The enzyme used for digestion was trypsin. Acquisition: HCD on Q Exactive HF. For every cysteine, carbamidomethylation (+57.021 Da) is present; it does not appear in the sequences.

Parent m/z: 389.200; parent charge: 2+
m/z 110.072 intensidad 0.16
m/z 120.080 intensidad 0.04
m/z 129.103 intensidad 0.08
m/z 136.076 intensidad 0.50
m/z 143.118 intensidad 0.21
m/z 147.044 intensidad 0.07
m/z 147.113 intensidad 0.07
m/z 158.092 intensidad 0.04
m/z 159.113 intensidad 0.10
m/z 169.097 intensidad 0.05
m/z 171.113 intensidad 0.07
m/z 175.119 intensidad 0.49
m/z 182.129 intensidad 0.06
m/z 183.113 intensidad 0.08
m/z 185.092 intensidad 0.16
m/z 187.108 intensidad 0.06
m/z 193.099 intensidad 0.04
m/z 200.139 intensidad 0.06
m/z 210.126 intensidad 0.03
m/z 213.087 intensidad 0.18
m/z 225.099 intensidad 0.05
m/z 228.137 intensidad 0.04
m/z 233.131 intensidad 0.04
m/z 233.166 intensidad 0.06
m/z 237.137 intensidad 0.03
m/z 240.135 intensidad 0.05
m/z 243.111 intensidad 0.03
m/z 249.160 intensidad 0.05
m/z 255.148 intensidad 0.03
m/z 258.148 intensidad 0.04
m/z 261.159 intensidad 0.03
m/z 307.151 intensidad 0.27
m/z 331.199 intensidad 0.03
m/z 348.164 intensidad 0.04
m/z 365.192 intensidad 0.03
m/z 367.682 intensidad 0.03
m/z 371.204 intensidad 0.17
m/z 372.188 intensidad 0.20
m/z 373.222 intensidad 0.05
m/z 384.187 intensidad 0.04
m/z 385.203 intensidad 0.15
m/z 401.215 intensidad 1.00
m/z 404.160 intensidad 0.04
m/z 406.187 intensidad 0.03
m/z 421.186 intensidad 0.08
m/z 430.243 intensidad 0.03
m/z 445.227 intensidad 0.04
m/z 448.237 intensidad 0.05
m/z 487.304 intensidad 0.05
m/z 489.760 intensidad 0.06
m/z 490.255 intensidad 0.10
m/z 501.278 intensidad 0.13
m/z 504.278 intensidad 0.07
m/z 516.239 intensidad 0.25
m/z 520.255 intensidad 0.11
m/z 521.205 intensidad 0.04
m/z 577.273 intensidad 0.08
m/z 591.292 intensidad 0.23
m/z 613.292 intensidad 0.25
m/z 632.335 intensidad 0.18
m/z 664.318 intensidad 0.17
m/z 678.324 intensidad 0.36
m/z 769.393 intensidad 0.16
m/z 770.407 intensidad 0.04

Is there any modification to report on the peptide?
None.

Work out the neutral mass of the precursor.
776.385 Da, the result of (m/z minus 1.00728) times 2.

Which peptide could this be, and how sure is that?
{"VSAVMDR": "high, 99%"}

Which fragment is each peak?
mz,ion
158.092,y1-NH3
159.113,a2
169.097,b2-H2O
175.119,y1
187.108,b2
240.135,b3-H2O
258.148,b3
404.160,y3-NH3
421.186,y3
520.255,y4
591.292,y5
678.324,y6

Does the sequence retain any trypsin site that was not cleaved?
Zero missed sites.

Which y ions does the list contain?
y1, y3, y4, y5 and y6.